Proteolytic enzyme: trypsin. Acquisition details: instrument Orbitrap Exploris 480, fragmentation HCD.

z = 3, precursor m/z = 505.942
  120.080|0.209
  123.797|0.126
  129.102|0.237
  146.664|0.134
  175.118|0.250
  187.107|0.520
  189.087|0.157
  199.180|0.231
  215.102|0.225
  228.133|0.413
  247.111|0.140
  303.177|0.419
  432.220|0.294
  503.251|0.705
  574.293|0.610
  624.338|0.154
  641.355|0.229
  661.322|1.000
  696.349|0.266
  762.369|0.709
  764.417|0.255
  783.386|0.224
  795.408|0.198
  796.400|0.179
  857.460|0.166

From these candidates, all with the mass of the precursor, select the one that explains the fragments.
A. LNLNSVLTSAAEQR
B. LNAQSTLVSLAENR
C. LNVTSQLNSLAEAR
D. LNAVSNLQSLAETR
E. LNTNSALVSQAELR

Result: A, LNLNSVLTSAAEQR.

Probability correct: 99%
Peak assignments:
| m/z | ion |
|---|---|
| 175.118 | y1 |
| 187.107 | int SV |
| 189.087 | int TS |
| 228.133 | b2 |
| 303.177 | y2 |
| 432.220 | y3 |
| 503.251 | y4 |
| 574.293 | y5 |
| 624.338 | b6-17 |
| 641.355 | b6 |
| 661.322 | y6 |
| 762.369 | y7 |